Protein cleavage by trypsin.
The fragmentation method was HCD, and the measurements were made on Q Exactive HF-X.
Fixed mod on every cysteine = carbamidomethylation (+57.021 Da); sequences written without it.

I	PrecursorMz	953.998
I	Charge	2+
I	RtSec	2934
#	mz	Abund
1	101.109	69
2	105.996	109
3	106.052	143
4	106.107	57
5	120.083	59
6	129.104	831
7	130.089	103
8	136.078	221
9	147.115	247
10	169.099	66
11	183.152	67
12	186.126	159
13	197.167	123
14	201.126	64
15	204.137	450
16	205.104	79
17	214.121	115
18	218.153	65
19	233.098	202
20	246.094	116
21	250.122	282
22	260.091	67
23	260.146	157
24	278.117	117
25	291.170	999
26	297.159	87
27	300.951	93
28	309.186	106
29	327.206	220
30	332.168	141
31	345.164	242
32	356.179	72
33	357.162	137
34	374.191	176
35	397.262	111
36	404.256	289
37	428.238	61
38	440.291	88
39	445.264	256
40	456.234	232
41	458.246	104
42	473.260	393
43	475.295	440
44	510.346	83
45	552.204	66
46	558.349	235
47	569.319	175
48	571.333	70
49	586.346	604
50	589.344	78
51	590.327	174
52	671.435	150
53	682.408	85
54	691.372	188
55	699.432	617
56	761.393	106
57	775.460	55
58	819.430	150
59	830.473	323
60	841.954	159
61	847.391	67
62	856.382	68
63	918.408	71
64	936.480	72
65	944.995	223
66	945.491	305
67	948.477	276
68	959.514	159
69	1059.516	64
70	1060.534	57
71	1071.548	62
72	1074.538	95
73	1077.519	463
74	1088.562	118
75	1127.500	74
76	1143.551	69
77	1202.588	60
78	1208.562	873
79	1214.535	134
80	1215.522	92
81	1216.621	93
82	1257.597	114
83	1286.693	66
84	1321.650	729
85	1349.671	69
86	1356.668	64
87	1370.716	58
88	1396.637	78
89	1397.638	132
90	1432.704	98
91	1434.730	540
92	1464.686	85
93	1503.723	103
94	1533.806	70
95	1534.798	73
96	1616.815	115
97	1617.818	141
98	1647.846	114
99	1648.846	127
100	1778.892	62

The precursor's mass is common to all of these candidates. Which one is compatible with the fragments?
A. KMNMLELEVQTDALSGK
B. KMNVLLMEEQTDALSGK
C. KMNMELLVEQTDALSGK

Answer: B
Matched b and y fragment ions: 17 for A, 26 for B and 19 for C.

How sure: almost certain
Peak assignments:
101.109  a(1)+
129.104  y(1)-H2O+
130.089  y(1)-NH3+
147.115  y(1)+
186.126  y(2)-H2O+
201.126  internal LS
204.137  y(2)+
214.121  internal NV
246.094  internal MN
260.146  b(2)+
291.170  y(3)+
327.206  internal NVL
345.164  internal MNV
356.179  b(3)-H2O+
357.162  b(3)-NH3+
374.191  b(3)+
404.256  y(4)+
440.291  internal NVLL
445.264  a(4)+
456.234  b(4)-NH3+
458.246  internal MNVL
473.260  b(4)+
475.295  y(5)+
558.349  a(5)+
569.319  b(5)-NH3+
586.346  b(5)+
590.327  y(6)+
671.435  a(6)+
682.408  b(6)-NH3+
691.372  y(7)+
699.432  b(6)+
819.430  y(8)+
830.473  b(7)+
944.995  prec-H2O++
945.491  prec-NH3++
948.477  y(9)+
959.514  b(8)+
1059.516  y(10)-H2O+
1077.519  y(10)+
1088.562  b(9)+
1208.562  y(11)+
1216.621  b(10)+
1321.650  y(12)+
1432.704  b(12)+
1434.730  y(13)+
1533.806  y(14)+
1534.798  y(14)+ isotope
1616.815  b(14)+
1617.818  b(14)+ isotope
1647.846  y(15)+
1648.846  y(15)+ isotope
1778.892  y(16)+
Looks chimeric with: TMVLDFQNAQGDQSNLK (2+), giving b(2)+ 233.098, b(3)+ 332.168, y(7)+ 761.393, y(10)+ 1074.538, y(11)+ 1202.588, y(12)+ 1349.671, y(13)+ 1464.686